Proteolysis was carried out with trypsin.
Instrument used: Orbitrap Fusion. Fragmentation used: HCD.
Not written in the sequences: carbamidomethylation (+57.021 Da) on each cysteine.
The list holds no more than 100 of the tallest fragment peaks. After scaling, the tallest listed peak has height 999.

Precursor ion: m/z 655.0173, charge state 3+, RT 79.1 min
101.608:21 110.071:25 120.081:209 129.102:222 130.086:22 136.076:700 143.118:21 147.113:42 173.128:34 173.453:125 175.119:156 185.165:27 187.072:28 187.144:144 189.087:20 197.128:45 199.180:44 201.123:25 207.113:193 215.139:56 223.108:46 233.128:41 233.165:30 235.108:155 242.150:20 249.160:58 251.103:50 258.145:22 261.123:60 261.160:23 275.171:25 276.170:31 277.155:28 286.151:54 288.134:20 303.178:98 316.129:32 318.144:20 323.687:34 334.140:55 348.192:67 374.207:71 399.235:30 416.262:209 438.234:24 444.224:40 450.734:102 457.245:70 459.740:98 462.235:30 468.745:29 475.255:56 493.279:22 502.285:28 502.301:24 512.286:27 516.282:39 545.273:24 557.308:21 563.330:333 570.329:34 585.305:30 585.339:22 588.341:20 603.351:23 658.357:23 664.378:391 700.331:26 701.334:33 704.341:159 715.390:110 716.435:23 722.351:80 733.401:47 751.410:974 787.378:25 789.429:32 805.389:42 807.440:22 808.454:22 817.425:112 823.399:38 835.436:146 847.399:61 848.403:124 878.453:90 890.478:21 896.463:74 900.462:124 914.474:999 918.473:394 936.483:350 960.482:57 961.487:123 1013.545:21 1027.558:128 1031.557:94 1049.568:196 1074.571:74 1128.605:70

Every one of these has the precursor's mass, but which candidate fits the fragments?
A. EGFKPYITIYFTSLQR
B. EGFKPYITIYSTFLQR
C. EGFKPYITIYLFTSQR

Option: B; peptide: EGFKPYITIYSTFLQR. How many b and y ions match? 15 for A, 17 for B and 14 for C.

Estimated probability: 99%
Annotated peaks: imm F (120.081), imm Y (136.076), y1 (175.119), b2 (187.072), int. IT-CO (187.144), int. ST (189.087), int. IT-H2O (197.128), int. IT (215.139), b4-NH3++ (223.108), int. PY-CO (233.128), int. FL-CO (233.165), int. LQ (242.150), int. YI-CO (249.160), int. YS (251.103), int. PY (261.123), int. FL (261.160), int. FK (276.170), int. YI (277.155), y2-NH3 (286.151), y2 (303.178), b3-H2O (316.129), y5-H2O++ (323.687), b3 (334.140), int. PYI (374.207), y3-NH3 (399.235), y3 (416.262), b4-H2O (444.224), b8-H2O++ (459.740), b4 (462.235), b8++ (468.745), int. PYIT (475.255), int. KPYI (502.301), b9-H2O++ (516.282), y4 (563.330), int. PYITI (588.341), y5 (664.378), b6-H2O (704.341), b6 (722.351), y6-H2O (733.401), y6 (751.410), a7 (807.440), b7-H2O (817.425), b7 (835.436), y7-H2O (896.463), y7 (914.474), b8-H2O (918.473), b8 (936.483), y8 (1027.558), b9-H2O (1031.557), b9 (1049.568), y9 (1128.605)
Apparently also in the isolation window: SFILFDFYQK (2+, m/z 654.34): y1 (147.113), b2 (235.108), y2 (275.171), b3 (348.192), y3 (438.234), y4 (585.305), y5 (700.331), y6 (847.399), y7 (960.482)